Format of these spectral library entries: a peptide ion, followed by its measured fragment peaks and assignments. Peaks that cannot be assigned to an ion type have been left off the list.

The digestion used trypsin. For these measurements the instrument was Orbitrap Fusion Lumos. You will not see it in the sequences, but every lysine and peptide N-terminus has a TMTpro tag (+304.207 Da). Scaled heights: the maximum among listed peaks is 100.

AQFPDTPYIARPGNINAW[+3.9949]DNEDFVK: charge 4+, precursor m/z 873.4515
120.080 ... 10 (imm F)
213.086 ... 6 (int(PD))
233.128 ... 5 (int(PY-28))
261.123 ... 5 (int(PY))
305.213 ... 5 (cleaved tag)
314.133 ... 6 (int(PDT))
359.118 ... 6 (int(DNE))
376.251 ... 14 (b1)
451.319 ... 100 (y1)
504.309 ... 32 (b2)
550.387 ... 55 (y2)
623.382 ... 10 (a3)
651.377 ... 45 (b3)
697.455 ... 27 (y3)
782.922 ... 27 (b11^2)
812.481 ... 25 (y4)
863.454 ... 23 (b5)
916.981 ... 9 (b14^2)
946.495 ... 5 (b6-18)
964.503 ... 19 (b6)
973.524 ... 5 (b15^2)
1030.544 ... 16 (b16^2)
1066.064 ... 14 (b17^2)
1170.588 ... 4 (y7)
1218.611 ... 7 (b19^2)
1224.622 ... 4 (b8)
Match probability: 90%

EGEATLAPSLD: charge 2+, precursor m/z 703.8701
185.092 ... 27 (int(PS))
201.123 ... 14 (int(SL))
247.128 ... 14 (y2)
280.165 ... 22 (int(PSL-18))
298.175 ... 16 (int(PSL))
305.214 ... 13 (cleaved tag)
334.161 ... 9 (y3)
431.213 ... 69 (y4)
434.256 ... 19 (b1)
491.279 ... 8 (b2)
620.320 ... 31 (b3)
691.357 ... 41 (b4)
764.410 ... 7 (a5)
774.393 ... 54 (b5-18)
792.405 ... 100 (b5)
877.494 ... 11 (a6)
887.476 ... 27 (b6-18)
905.489 ... 72 (b6)
976.525 ... 62 (b7)
Match probability: 99%

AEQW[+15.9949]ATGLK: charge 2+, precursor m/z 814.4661
305.215 ... 26 (cleaved tag)
376.251 ... 45 (b1)
451.319 ... 63 (y1)
505.295 ... 62 (b2)
605.353 ... 26 (a3)
621.423 ... 36 (y3)
633.352 ... 95 (b3)
722.472 ... 39 (y4)
793.509 ... 26 (y5)
805.464 ... 40 (precursor-18^2)
835.426 ... 21 (b4)
906.464 ... 19 (b5)
977.575 ... 100 (y6-18)
1007.515 ... 23 (b6)
1064.539 ... 25 (b7)
1177.629 ... 17 (b8)
Match probability: 90%

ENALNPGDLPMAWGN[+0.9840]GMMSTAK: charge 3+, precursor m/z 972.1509
159.091 ... 7 (imm W)
201.106 ... 5 (int(PM-28))
229.100 ... 13 (int(PM))
270.108 ... 39 (int(PGD))
300.137 ... 21 (int(PMA))
305.214 ... 4 (cleaved tag)
383.192 ... 9 (int(PGDL))
384.151 ... 8 (int(NPGD))
416.156 ... 4 (int(WGN[+0.9840]G))
434.258 ... 6 (b1)
451.319 ... 27 (y1)
486.216 ... 4 (int(PMAW))
522.357 ... 22 (y2)
548.299 ... 9 (b2)
591.341 ... 6 (a3)
619.336 ... 27 (b3)
623.404 ... 17 (y3)
704.425 ... 5 (a4)
710.436 ... 31 (y4)
732.420 ... 43 (b4)
818.468 ... 9 (a5)
829.444 ... 4 (b5-17)
841.477 ... 23 (y5)
846.463 ... 100 (b5)
1029.537 ... 11 (y7)
1098.547 ... 4 (b8-17)
1115.563 ... 31 (b8)
1144.564 ... 9 (y8)
1201.583 ... 20 (y9)
1228.649 ... 25 (b9)
1387.665 ... 7 (y10)
Match probability: 99%